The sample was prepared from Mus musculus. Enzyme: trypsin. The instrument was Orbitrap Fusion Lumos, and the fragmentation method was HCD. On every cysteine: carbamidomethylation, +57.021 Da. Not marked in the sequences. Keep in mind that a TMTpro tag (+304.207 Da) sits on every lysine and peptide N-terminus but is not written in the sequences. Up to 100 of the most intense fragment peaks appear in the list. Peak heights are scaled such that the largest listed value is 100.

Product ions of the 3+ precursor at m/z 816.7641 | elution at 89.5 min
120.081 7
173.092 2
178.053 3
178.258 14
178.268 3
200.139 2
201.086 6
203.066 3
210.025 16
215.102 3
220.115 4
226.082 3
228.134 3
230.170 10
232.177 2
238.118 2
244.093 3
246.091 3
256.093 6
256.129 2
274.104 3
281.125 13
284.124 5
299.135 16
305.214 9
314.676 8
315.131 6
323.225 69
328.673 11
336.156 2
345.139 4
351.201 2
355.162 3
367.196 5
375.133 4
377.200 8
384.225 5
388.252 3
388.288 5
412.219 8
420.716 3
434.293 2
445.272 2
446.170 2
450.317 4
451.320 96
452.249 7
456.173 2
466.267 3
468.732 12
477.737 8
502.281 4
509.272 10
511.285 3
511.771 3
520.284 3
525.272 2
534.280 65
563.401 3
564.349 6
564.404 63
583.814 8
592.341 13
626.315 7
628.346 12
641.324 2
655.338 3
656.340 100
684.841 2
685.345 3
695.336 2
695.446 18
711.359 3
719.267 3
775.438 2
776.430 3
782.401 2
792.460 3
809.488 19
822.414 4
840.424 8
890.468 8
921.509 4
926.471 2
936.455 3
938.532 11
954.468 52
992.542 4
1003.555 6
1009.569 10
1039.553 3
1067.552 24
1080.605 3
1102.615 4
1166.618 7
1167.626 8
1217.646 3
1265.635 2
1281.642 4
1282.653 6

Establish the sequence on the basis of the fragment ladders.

At charge 3+, a precursor m/z of 816.7641 gives a neutral mass of 2447.270 Da.

From the C-terminus, the y series, with water plus one proton (19.018) as its origin:
y1 451.320: +432.302 = K(+304.21)
y2 564.404: +113.084 = L/I
y3 695.446: +131.042 = M
y4 809.488: +114.042 = N
y5 938.532: +129.044 = E
y6 1009.569: +71.037 = A
y7 1080.605: +71.036 = A
y8 1167.626: +87.021 = S
y9 1282.653: +115.027 = D
Gap between the last y ion and the whole peptide (MH+): 1165.62 = residues not identified by this step

The b series is read from the N-terminus and starts from a proton (1.007):
b1 452.249: +451.242 = M(+15.99) with the terminal +304.21
b2 509.272: +57.023 = G
b3 656.340: +147.068 = F
b5 840.424: +184.084 = a mass that would fit P + S
b6 954.468: +114.044 = N
b7 1067.552: +113.084 = L/I
b8 1166.618: +99.066 = V
b9 1281.642: +115.024 = D

Result: M(+15.99)GF(184.084 Da)NLVDSAAENMLK, incomplete where a mass is shown. I and L are not distinguished.

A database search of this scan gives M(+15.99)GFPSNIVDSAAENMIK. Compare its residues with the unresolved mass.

PS weighs 184.085, for the gap of 184.084.
The whole peptide comes to 2447.269 Da, against 2447.270 measured.

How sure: very strong, 99%
Matched peaks: y1 (451.32), y2 (564.40), y3 (695.45), y4 (809.49), y5 (938.53), y6 (1009.57), y7 (1080.61), y8 (1167.63), y9 (1282.65), b1 (452.25), b2 (509.27), b3 (656.34), b5 (840.42), b6 (954.47), b7 (1067.55), b8 (1166.62), b9 (1281.64), y1-17 (434.29), y4-17 (792.46), y5-17 (921.51), y6-17 (992.54), y9-17 (1265.64), b2-64 (445.27), b3-64 (592.34), b5-64 (776.43), b5-18 (822.41), b6-64 (890.47), b6-18 (936.46), b7-64 (1003.56), b8-64 (1102.62), b9-64 (1217.65), a3 (628.35), a6 (926.47), a7 (1039.55), internal AE-28 (173.09), internal NI-28 (200.14), internal AE (201.09), internal DS (203.07), internal VD (215.10), internal EN-18 (226.08), internal NI (228.13), internal EN (244.09), internal NM (246.09), internal DSA-18 (256.09), internal DSA (274.10), internal PSN-18 (281.13), internal PSN (299.14), internal AEN (315.13), internal DSAA (345.14), internal ENM (375.13), internal PSNI (412.22), internal AENM (446.17), internal PSNIV (511.29), internal PSNIVD (626.32), imm. F (120.08), intact tag (305.21)